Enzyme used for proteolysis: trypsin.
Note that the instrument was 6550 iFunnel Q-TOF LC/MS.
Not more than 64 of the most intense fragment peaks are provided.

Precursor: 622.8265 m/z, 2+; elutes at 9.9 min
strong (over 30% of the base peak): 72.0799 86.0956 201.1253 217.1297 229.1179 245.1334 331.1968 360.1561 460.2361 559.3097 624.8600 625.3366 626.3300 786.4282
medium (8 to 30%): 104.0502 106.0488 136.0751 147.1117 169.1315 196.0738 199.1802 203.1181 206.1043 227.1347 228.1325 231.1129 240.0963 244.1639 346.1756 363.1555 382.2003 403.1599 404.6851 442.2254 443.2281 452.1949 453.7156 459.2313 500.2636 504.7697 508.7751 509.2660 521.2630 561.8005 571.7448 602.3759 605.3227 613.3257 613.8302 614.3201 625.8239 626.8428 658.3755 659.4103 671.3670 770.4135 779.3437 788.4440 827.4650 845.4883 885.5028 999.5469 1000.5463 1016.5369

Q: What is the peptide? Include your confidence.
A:
#1 VEMVQVVEPSK (almost certain, 99%)

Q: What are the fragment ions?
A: 72.0799 -> imm. V, 104.0502 -> imm. M, 147.1117 -> y1, 201.1253 -> a2, 228.1325 -> VQ internal, 229.1179 -> b2, 331.1968 -> y3, 360.1561 -> b3, 442.2254 -> y4-H2O, 459.2313 -> b4, 460.2361 -> y4, 500.2636 -> y9-NH3^2+, 508.7751 -> y9^2+, 559.3097 -> y5, 613.8302 -> prec-H2O^2+, 614.3201 -> prec-NH3^2+, 658.3755 -> y6, 786.4282 -> y7, 885.5028 -> y8, 1016.5369 -> y9

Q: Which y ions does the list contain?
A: y1, y3, y4, y5, y6, y7, y8 and y9.

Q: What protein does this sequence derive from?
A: Serine--tRNA ligase (serS, Q88FT2), residues 286 to 296.